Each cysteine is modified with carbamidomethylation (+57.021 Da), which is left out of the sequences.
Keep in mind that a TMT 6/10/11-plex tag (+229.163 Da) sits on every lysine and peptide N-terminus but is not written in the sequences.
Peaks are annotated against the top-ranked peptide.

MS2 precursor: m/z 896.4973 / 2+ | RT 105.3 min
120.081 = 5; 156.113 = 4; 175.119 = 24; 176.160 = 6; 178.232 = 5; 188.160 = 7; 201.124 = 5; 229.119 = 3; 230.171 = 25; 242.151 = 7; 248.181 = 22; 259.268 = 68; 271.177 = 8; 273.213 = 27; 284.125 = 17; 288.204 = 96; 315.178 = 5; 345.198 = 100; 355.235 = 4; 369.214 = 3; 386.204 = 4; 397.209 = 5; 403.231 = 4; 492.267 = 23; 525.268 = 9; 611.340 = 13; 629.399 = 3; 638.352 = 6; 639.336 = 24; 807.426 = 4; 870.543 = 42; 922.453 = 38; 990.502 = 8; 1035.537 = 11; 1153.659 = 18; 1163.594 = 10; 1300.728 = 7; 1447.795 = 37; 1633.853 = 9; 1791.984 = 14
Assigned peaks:
y1+ +R: 175.119
y2+ +L: 288.204
y3+ +D: 403.231
y5+ +LI: 629.399
y7+ +LQ: 870.543
y10+ +PAD: 1153.659
y11+ +F: 1300.728
y12+ +F: 1447.795
b1+ +N[+0.9840]: 345.198
b2+ +F: 492.267
b3+ +F: 639.336
b5+ +PA: 807.426
b6+ +D: 922.453
b7+ +L: 1035.537
b8+ +Q: 1163.594
y2-NH3+: 271.177
y3-NH3+: 386.204
a3+: 611.340
p+: 1791.984
internal DL-CO: 201.124
internal DL: 229.119
internal LQ: 242.151
internal PAD: 284.125
internal LQL: 355.235
internal PADL: 397.209
internal PADLQ: 525.268
internal PADLQL: 638.352
Imm-F: 120.081
intact tag: 230.171
Assignment: N[+0.9840]FFPADLQLIDLR [near certain]
Modifications: deamidation on N1
Formula: C81[13C]4H131N18[15N]O23
Calculated monoisotopic mass: 1790.9770 Da
Share of listed intensity explained: 77%
Backbone bonds with an ion: 10 of 12
Organism: Bacillus subtilis
Stretches of unproven order: P4-A5

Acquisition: The sample was obtained from Bacillus subtilis PY79. Experimental condition: strain: PY79; material: mature spores; extract: high pH reversed-phase peptide fraction; fraction: 5. The proteins had been digested by trypsin. Instrument: Orbitrap Fusion.